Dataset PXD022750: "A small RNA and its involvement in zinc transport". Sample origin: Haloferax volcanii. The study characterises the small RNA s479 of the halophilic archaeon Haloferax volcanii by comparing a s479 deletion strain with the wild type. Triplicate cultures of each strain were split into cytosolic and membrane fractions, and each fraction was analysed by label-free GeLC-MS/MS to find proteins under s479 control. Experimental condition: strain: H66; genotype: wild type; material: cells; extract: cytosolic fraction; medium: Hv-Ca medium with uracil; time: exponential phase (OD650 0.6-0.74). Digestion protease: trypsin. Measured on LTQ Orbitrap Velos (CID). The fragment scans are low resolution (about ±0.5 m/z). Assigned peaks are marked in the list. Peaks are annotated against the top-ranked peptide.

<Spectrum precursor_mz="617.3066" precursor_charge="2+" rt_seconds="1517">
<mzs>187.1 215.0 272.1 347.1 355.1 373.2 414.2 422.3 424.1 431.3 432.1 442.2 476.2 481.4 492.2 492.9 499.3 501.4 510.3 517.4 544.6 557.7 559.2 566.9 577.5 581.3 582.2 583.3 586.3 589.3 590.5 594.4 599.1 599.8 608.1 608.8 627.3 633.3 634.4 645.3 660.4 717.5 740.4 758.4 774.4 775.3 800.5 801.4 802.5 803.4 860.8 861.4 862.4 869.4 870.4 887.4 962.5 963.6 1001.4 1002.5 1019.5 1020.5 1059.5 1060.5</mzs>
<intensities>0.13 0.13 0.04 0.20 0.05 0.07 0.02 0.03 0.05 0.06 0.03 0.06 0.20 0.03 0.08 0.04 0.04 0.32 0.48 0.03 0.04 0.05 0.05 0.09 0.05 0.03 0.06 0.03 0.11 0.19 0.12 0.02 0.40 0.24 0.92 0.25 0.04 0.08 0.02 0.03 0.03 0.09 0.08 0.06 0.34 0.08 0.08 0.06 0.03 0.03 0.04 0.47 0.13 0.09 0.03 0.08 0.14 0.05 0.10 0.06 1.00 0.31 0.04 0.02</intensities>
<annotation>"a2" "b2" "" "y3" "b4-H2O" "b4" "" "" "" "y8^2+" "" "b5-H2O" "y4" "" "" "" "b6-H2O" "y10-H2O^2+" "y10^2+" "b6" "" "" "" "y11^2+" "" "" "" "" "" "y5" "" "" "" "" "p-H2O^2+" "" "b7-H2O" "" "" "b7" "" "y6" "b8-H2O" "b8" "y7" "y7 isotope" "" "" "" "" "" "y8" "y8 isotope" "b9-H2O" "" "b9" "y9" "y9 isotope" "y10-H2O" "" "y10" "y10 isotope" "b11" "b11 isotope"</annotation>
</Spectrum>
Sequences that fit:
1. TLGTSGQLEGDR (prob. 99%)
PTMs: none | Chemical formula: C49H84N16O21 | Theoretical neutral mass: 1232.5997 Da | Error: -0.8 ppm | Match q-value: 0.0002